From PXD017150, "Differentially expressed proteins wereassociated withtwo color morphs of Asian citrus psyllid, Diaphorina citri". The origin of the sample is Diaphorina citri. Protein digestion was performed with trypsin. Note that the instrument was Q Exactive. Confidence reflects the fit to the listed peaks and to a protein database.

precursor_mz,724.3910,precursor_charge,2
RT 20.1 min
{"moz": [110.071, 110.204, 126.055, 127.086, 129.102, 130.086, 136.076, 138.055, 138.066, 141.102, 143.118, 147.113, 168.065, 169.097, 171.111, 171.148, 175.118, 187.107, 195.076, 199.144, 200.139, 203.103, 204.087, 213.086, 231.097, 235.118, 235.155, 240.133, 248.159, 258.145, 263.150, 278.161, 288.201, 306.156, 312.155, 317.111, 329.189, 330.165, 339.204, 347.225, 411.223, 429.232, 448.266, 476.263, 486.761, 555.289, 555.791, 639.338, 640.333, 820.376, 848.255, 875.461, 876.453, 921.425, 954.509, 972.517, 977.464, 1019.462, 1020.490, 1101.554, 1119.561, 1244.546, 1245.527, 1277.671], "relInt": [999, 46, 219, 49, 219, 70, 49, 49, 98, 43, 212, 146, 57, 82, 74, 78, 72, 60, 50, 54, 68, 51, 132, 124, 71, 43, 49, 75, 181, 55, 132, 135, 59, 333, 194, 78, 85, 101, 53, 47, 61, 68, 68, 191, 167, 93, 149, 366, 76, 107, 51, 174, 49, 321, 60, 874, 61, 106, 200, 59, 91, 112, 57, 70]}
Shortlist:
1. AVPAHPPTAQMVTK (high)
Modified residues: none; Formula: C64H106N18O18S; Intensity explained: 56%; Bond coverage: 7 of 13; Organism: Diaphorina citri; Precursor neutral mass: 1446.767 Da; Order not shown by the fragments: A1-V2, P3-A4, P7-M11
Assigned peaks: 110.071: Imm-H | 972.517: y9 | 639.338: y12²⁺ | 306.156: internal PAH | 129.102: y1-H2O | 143.118: a2 | 476.263: b5 | 248.159: y2 | 875.461: y8 | 486.761: y9²⁺ | 147.113: y1 | 555.289: y10²⁺ | 169.097: internal PA | 171.111: b2 | 1277.671: y12 | 130.086: y1-NH3 | 448.266: a5 | 429.232: y8-H2O²⁺ | 954.509: y9-H2O | 1101.554: b11 | 339.204: b4 | 347.225: y3 | 141.102: internal PA-CO | 235.118: internal HP